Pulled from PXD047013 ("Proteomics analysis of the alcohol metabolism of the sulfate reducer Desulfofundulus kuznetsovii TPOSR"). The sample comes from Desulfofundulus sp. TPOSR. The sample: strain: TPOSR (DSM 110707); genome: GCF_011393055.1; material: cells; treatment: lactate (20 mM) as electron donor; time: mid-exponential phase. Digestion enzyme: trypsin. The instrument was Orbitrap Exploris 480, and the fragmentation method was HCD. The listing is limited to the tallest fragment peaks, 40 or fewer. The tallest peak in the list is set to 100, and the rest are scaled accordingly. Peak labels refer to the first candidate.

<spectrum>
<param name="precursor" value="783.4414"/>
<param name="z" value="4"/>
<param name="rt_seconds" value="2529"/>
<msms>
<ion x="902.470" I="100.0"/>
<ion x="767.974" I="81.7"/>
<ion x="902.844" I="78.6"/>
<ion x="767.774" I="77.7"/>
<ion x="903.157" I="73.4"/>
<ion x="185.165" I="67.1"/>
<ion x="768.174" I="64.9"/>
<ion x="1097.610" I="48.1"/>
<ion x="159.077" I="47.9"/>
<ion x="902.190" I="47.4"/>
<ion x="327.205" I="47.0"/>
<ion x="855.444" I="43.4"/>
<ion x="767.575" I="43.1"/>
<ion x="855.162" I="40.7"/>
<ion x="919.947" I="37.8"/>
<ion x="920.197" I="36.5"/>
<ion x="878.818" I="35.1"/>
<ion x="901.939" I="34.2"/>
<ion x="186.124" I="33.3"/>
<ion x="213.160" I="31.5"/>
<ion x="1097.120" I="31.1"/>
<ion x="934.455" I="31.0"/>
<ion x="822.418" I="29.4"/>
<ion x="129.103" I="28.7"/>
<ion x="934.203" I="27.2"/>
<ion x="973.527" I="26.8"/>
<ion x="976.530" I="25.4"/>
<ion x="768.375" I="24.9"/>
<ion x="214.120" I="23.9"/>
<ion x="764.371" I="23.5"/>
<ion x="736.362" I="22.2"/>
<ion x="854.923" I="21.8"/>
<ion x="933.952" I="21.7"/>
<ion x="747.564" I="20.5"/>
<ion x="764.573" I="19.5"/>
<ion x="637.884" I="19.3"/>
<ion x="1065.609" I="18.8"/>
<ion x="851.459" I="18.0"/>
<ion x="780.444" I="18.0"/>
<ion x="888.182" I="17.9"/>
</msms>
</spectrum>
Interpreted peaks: a2 (185.17), b2 (213.16), b3 (327.21), y15^2 (851.46), y24^3 (878.82), y27^3 (973.53), y17^2 (976.53)
Suggested sequence: LVNVAAEQLGALHILVNNAGITRDNLVM[+15.9949]R
Assignment confidence: possible
Precursor neutral mass: 3129.736 Da